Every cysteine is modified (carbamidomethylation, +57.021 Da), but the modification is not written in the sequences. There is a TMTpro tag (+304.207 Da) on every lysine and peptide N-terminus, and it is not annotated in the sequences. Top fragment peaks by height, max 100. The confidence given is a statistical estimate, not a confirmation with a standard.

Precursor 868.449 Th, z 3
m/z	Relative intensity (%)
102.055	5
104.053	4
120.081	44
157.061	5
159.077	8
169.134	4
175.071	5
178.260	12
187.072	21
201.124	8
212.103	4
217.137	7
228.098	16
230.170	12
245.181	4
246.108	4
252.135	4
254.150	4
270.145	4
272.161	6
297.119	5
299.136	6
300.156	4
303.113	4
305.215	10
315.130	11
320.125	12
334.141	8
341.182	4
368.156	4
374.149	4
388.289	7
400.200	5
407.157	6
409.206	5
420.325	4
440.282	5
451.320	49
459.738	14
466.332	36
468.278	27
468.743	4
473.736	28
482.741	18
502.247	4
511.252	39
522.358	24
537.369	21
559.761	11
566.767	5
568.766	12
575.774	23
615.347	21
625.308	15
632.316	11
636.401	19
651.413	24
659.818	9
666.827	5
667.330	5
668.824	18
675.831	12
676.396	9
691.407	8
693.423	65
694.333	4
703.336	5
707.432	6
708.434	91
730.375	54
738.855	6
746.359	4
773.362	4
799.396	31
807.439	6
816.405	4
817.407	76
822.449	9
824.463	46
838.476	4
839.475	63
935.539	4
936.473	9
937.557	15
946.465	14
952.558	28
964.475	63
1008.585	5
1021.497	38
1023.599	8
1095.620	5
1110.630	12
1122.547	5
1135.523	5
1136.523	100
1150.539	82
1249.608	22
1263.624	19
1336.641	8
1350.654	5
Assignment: unidentified

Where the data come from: Organism of origin: Mus musculus. enzyme=trypsin. Instrument: Orbitrap Fusion Lumos, HCD.